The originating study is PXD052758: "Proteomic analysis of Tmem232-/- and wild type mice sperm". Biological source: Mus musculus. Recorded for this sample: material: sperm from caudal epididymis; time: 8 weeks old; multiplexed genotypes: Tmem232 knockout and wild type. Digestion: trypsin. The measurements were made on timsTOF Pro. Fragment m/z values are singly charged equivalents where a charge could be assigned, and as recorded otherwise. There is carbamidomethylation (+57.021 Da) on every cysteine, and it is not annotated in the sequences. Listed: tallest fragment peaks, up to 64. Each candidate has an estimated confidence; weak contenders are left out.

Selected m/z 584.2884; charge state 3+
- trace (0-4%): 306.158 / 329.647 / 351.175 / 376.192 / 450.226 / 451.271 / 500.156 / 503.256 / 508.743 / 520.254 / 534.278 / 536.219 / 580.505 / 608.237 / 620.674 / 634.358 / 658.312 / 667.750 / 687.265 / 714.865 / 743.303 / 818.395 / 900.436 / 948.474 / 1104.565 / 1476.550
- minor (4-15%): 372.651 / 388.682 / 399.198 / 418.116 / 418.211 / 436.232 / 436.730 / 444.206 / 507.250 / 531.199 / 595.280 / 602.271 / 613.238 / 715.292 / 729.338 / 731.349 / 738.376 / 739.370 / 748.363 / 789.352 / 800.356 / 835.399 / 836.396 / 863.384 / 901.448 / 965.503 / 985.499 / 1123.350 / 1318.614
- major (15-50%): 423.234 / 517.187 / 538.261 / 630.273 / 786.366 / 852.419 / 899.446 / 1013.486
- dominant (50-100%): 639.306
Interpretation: no peptide assigned
Precursor neutral mass: 1749.843 Da